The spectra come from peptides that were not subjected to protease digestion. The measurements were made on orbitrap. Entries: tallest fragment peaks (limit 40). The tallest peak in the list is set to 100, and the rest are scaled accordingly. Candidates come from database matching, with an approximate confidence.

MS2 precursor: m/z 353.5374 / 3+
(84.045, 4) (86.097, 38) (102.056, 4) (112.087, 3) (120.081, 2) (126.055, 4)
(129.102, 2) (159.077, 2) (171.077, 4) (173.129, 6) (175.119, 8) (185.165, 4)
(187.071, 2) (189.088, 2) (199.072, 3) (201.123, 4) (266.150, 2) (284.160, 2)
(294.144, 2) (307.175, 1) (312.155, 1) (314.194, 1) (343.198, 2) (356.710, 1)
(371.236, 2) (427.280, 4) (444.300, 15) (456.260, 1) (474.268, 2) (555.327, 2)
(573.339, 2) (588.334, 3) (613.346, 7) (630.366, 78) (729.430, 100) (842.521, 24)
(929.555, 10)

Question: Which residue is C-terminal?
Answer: The residue is arginine (R).

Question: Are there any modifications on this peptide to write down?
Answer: No, none to report.

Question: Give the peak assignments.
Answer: 175.119: y(1) +R, 444.300: y(3) +IR, 573.339: y(4) +E, 630.366: y(5) +G, 729.430: y(6) +V, 842.521: y(7) +I, 929.555: y(8) +S, 314.194: y(2)-17, 427.280: y(3)-17, 555.327: y(4)-18, 613.346: y(5)-17, 307.175: y(5)-17(2+), 356.710: y(6)-17(2+), 199.072: b(2)-18, 312.155: b(3)-18, 102.056: a(1), 189.088: a(2), 159.077: GE-28 internal, 173.129: SI-28 internal, 187.071: GE internal, 201.123: SI internal, 84.045: imm E-18, 86.097: imm L/I, 112.087: imm R-17

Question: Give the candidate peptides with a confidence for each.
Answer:
1. ESIVGEIRR (99%)

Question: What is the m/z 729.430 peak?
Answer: The signal at m/z 729.430 is annotated y(6): the last 6 residues (VGEIRR), charge 1+.

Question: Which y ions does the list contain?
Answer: y1, y3, y4, y5, y6, y7 and y8.

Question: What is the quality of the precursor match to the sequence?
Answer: By calculation the m/z is 353.5366, which means an error of +2.2 ppm.

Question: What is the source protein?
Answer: Protein ITPRID2 (ITPRID2, P28290), residues 1228 to 1236.